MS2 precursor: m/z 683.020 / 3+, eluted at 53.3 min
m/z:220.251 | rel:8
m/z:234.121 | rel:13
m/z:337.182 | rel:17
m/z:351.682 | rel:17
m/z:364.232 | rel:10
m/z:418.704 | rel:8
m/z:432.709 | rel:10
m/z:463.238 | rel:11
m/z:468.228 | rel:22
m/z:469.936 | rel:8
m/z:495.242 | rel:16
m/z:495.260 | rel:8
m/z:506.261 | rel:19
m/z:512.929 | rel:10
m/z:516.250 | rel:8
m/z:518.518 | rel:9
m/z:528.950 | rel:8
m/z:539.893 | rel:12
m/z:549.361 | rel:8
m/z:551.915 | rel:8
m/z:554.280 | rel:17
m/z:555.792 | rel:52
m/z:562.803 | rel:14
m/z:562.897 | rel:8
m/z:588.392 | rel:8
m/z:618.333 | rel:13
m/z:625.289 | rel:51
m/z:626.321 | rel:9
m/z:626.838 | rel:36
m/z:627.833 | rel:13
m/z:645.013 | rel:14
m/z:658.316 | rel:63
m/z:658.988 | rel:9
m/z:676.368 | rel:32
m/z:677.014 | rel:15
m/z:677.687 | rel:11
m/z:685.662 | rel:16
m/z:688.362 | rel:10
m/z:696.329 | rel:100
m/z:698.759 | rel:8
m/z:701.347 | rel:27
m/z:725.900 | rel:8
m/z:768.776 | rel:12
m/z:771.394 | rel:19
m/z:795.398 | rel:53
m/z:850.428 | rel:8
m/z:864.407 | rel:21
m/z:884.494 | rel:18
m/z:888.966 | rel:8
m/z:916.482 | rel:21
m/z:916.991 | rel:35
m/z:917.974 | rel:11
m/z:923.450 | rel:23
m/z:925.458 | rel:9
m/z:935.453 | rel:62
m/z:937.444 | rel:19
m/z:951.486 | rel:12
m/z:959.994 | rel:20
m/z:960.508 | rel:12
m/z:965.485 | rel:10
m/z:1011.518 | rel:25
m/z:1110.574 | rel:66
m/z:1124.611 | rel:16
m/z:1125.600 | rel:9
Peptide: (+57.02)-ASGDSARPVLLQVAESAYR
P(correct): 30%
Neutral mass: 2046.038 Da
What each peak is: 506.261 [b(10)++], 562.803 [b(11)++], 625.289 [y(5)+], 626.838 [b(12)++], 676.368 [b(13)++], 677.014 [parent-H2O+++], 696.329 [y(6)+], 795.398 [y(7)+], 916.482 [y(17)++], 916.991 [y(17)++ M+1], 923.450 [y(8)+], 951.486 [y(18)-NH3++], 959.994 [y(18)++], 1011.518 [b(10)+], 1124.611 [b(11)+]

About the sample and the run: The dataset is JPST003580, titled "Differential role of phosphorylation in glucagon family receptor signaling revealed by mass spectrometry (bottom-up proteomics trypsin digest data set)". The sample is from Homo sapiens. The sample: strain: FreeStyle 293-F; material: cells; treatment: vehicle (DMSO); time: 10 min. The proteins were cleaved with trypsin.